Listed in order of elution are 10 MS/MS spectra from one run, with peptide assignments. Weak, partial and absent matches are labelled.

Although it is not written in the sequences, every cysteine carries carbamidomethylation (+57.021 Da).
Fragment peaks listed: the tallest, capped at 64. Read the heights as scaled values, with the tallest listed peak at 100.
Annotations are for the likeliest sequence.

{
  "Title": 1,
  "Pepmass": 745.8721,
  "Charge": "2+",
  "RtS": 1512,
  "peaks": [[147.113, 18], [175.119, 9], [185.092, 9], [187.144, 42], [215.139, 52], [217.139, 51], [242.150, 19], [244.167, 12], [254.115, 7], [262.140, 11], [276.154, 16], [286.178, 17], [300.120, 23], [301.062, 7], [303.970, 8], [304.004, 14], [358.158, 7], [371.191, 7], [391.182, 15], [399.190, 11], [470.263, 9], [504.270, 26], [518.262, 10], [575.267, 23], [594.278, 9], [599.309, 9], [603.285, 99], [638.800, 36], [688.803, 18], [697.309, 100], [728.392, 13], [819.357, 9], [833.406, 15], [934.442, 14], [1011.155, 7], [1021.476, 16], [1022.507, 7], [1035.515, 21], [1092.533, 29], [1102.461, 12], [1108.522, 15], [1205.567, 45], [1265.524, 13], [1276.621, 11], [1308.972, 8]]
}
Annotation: [(603.285, "y13++"), (215.139, "b2"), (1205.567, "y13"), (187.144, "a2"), (638.800, "y14++"), (147.113, "y1"), (286.178, "b3"), (1021.476, "y11"), (833.406, "y9"), (1108.522, "y12"), (934.442, "y10"), (244.167, "y2"), (1276.621, "y14"), (185.092, "PS internal"), (594.278, "y13-H2O++"), (470.263, "b5")]
Interpretation: TLAPSSTSSSGAEAPK
P(correct): 99%
Alternatives: none found
Mass error: +2.4 ppm
Order taken from the database: T1-L2, S8-A14

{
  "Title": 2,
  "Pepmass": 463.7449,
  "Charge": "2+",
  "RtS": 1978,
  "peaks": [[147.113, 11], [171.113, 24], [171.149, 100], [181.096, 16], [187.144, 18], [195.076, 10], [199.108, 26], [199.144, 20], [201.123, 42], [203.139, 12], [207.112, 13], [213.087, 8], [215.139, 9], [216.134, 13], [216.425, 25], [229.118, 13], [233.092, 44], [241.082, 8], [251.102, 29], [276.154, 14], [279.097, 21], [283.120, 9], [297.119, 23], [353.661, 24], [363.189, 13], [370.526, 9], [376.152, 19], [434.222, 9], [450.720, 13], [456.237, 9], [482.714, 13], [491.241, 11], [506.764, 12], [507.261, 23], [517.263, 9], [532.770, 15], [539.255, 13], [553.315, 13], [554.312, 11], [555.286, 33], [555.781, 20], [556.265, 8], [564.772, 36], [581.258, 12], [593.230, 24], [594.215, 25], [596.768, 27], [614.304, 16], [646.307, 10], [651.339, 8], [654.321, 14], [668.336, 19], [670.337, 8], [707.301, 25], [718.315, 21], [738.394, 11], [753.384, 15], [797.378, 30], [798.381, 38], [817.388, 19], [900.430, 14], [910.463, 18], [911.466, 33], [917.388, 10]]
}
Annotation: [(363.189, "y3"), (738.394, "y6"), (147.113, "y1")]
Interpretation: TSYVLTDK
P(correct): 90%
Alternatives: none found
Mass error: -0.4 ppm
Order taken from the database: T1-S2, Y3-L5, T6-D7
Apparently also in the isolation window: VVDLM[+15.9949]VHM[+15.9949]ASKE [z=3] - b2 199.144, y2 276.154, y4 434.222, y5 581.258, y6 718.315, y7 817.388

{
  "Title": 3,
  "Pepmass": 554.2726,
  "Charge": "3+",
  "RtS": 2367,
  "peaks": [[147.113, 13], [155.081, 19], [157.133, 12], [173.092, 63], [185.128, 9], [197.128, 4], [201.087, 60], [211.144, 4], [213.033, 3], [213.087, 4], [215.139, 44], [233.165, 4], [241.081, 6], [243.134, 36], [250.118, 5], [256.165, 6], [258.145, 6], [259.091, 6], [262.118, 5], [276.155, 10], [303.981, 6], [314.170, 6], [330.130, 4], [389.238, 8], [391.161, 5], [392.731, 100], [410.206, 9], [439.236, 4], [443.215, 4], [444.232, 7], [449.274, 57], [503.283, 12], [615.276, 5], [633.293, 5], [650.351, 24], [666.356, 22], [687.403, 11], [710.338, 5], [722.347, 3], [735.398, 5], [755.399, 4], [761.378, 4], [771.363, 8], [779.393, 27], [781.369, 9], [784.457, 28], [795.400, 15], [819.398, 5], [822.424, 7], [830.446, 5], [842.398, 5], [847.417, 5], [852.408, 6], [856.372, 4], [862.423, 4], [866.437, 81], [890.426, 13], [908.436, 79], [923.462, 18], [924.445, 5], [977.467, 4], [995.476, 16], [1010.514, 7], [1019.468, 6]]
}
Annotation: [(890.426, "y8"), (410.206, "y7++"), (771.363, "b7"), (819.398, "y7"), (842.398, "b8"), (755.399, "y7-CH4SO"), (722.347, "y6")]
Interpretation: RDELAEGAPSEAM[+15.9949]LR
P(correct): 60%
Alternatives: none found
Apparently also in the isolation window: ALAAAGYDVEK [z=2] - y1 147.113, b2 185.128, b3 256.165, y2 276.155, y6 710.338, y7 781.369, y8 852.408

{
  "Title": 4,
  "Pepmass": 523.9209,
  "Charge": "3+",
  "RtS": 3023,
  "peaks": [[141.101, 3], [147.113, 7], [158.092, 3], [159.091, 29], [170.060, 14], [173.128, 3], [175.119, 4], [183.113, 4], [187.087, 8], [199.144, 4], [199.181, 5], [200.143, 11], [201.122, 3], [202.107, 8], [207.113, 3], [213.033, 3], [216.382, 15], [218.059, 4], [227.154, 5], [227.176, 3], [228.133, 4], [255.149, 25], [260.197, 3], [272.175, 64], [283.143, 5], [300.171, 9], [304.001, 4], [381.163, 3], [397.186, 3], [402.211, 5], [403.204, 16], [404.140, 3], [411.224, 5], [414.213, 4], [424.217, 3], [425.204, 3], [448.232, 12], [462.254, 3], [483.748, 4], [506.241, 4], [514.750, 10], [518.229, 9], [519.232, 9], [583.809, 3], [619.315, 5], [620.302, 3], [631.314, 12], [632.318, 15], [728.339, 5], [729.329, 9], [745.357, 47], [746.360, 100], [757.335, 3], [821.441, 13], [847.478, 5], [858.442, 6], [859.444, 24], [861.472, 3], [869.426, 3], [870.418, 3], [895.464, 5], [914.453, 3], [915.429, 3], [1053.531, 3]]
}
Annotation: [(159.091, "immonium W"), (448.232, "y8++"), (147.113, "y1"), (895.464, "y8"), (483.748, "y9++"), (218.059, "b2"), (404.140, "b3"), (583.809, "y11++"), (1053.531, "y10"), (462.254, "y4")]
Interpretation: CGWLSAPQAHVSEK
P(correct): 90%
Alternatives: none found
Mass error: +0.2 ppm
Order taken from the database: C1-G2, P7-H10, V11-E13
Apparently also in the isolation window: WINLDNNR [z=2] - y1 175.119, b2 300.171, y3 403.204, b3 414.213, y4 518.229, y5 631.314, y6 745.357, y7 858.442

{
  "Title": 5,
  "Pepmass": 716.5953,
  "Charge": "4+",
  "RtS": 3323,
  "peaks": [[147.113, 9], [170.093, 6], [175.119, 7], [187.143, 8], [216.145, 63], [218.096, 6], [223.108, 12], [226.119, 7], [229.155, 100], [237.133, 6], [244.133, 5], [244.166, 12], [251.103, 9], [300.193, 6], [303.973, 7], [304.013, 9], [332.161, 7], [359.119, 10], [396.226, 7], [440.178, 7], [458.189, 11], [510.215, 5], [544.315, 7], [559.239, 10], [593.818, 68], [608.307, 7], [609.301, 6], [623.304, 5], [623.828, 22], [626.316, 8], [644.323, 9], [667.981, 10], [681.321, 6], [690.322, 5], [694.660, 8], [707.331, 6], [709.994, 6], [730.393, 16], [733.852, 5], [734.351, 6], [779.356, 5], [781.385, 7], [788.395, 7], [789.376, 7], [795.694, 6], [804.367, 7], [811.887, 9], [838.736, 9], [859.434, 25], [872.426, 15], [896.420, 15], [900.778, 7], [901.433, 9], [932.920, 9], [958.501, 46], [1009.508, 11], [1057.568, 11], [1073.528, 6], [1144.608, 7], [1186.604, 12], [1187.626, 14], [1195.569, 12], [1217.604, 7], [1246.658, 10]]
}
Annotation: [(896.420, "y8"), (1195.569, "y11"), (223.108, "a2"), (1009.508, "y9"), (838.736, "y24+++"), (147.113, "y1"), (251.103, "b2"), (811.887, "y16++"), (332.161, "b3-H2O"), (900.778, "y26+++"), (781.385, "y7"), (609.301, "y5"), (734.351, "y14++ iso1"), (733.852, "y14++")]
Interpretation: YSVLQQHAEANGVDGVDALDTASHTHK
P(correct): 90%
Alternatives: none found
Mass error: -0.4 ppm
Order taken from the database: L4-N11, G12-V13, D14-V16, D17-A18, T21-A22, S23-H26

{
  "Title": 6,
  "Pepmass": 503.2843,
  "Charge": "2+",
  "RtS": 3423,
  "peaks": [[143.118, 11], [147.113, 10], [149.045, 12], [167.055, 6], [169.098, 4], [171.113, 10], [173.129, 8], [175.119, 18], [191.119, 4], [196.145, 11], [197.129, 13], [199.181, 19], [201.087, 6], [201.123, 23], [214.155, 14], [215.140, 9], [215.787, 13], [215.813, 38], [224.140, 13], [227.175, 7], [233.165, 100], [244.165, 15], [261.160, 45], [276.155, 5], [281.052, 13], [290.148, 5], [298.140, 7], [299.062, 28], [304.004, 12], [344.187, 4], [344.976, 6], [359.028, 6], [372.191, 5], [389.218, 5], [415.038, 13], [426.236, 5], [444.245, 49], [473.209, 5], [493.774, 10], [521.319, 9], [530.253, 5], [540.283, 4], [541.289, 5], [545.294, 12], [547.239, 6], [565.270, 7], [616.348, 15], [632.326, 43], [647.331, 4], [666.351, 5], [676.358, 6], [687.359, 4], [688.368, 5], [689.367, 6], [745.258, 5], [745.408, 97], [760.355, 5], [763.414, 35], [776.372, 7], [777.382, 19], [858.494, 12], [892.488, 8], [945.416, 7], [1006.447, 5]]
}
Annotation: [(233.165, "a2"), (745.408, "y7"), (444.245, "y4"), (261.160, "b2"), (632.326, "y6"), (201.123, "LS internal"), (199.181, "LL-CO internal"), (858.494, "y8"), (545.294, "y5"), (147.113, "y1"), (173.129, "LS-CO internal"), (298.140, "PAE internal"), (227.175, "LL internal"), (201.087, "AE internal"), (276.155, "y2"), (426.236, "y4-H2O"), (169.098, "PA internal")]
Interpretation: FLLSTPAEK
P(correct): 99%
Alternatives: none found
Mass error: -0.2 ppm
Order taken from the database: P6-A7

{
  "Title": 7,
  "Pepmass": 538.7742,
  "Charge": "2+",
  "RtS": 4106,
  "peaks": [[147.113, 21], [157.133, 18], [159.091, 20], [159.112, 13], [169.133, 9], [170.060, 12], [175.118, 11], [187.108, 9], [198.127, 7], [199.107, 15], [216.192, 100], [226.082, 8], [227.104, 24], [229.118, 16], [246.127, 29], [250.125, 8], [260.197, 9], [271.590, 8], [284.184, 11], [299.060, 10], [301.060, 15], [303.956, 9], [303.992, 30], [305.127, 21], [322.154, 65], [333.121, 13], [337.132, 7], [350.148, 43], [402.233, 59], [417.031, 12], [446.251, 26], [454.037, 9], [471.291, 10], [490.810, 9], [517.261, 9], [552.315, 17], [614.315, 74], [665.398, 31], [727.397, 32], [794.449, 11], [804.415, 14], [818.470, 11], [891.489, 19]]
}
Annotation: [(614.315, "y6"), (322.154, "a2"), (402.233, "y4"), (350.148, "b2"), (727.397, "y7"), (147.113, "y1"), (159.091, "immonium W"), (517.261, "y5"), (187.108, "y2-NH3"), (250.125, "y5-H2O++")]
Interpretation: WYIPDPTGK
P(correct): 99%
Alternatives: none found
Mass error: +0.0 ppm
Order taken from the database: W1-Y2, P6-G8

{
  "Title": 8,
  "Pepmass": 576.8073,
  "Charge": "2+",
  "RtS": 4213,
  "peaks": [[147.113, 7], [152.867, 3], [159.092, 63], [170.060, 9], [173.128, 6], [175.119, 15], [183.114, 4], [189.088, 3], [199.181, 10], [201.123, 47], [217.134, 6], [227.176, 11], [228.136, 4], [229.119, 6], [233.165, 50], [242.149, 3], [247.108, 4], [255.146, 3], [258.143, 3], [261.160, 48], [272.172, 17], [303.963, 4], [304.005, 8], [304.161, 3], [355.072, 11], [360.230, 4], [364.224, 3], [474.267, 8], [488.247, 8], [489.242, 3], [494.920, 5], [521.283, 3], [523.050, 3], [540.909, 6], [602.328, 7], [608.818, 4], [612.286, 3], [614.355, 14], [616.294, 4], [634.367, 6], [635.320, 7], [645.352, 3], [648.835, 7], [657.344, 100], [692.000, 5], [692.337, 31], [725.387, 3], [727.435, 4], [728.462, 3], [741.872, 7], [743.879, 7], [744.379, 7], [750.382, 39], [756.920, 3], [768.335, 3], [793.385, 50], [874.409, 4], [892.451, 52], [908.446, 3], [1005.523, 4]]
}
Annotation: [(892.451, "y8"), (233.165, "a2"), (793.385, "y7"), (261.160, "b2"), (692.337, "y6"), (272.172, "y2"), (175.119, "y1"), (488.247, "y4"), (635.320, "y5"), (360.230, "b3"), (255.146, "y2-NH3"), (258.143, "VTG internal")]
Interpretation: FLVTGFSEPR
P(correct): 99%
Alternatives: none found
Mass error: +2.2 ppm
Order taken from the database: F1-L2, S7-E8

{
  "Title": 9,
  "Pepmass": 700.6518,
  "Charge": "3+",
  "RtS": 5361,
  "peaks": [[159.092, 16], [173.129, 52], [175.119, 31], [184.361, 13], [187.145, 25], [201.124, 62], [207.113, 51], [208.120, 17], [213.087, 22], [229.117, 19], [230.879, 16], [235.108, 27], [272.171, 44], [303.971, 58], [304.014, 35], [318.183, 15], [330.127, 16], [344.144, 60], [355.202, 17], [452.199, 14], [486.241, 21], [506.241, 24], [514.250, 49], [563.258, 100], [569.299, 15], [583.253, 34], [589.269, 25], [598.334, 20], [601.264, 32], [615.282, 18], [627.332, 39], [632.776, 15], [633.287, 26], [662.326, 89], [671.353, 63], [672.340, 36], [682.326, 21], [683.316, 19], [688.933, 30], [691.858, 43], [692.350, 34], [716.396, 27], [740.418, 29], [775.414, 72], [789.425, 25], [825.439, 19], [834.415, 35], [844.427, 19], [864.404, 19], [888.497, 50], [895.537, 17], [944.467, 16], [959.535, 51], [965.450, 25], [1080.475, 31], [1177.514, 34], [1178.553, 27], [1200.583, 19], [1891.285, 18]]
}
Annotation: [(671.353, "y5"), (207.113, "a2"), (834.415, "y6"), (1177.514, "y9"), (1080.475, "y8"), (175.119, "y1"), (235.108, "b2"), (633.287, "b6-H2O"), (589.269, "y9++"), (965.450, "y7"), (632.776, "y10++")]
Interpretation: SFESTVGQSPDMYSYVFR
P(correct): 90%
Alternatives: none found
Mass error: +1.4 ppm
Order taken from the database: S1-F2, E3-Q8, S14-F17

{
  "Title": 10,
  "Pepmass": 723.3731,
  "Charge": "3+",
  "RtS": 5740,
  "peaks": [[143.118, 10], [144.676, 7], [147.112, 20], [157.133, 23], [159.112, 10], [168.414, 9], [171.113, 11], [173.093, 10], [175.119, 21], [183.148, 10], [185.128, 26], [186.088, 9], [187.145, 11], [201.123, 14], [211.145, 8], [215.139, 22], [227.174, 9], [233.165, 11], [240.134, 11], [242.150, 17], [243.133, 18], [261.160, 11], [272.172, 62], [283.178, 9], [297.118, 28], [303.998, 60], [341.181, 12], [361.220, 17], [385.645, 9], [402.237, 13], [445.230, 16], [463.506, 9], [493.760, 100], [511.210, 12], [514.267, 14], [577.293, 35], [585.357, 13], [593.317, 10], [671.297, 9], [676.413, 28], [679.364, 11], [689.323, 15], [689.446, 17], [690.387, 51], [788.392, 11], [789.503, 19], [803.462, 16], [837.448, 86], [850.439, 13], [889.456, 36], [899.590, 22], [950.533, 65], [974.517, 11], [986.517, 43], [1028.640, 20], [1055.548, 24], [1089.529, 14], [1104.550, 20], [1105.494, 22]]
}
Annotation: [(837.448, "y7"), (950.533, "y8"), (690.387, "y6"), (577.293, "y5"), (185.128, "b2"), (157.133, "a2"), (1105.494, "b11"), (175.119, "y1"), (361.220, "y3"), (689.323, "b7"), (341.181, "b4-H2O")]
Interpretation: IASSIGCSTNNILFLTDVSR
P(correct): 90%
Alternatives: none found
Mass error: +1.5 ppm
Order taken from the database: I1-A2, S3-C7, S8-N11, T16-D17, V18-S19

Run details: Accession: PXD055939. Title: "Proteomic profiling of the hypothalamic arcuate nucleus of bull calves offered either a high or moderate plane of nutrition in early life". This one is from Bos taurus. The study asks how a high versus moderate plane of nutrition from 2 to 12 weeks of age affects the proteome of the hypothalamic arcuate nucleus in dairy bull calves, in the context of earlier reproductive development. Arcuate nucleus tissue was collected at 12 weeks of age from calves in both diet groups and analysed by label-free proteomics, alongside miRNA and mRNA sequencing. Conditions of this sample: material: hypothalamic arcuate nucleus. Proteins were digested with trypsin. Note that the data were acquired on Q Exactive HF with HCD fragmentation.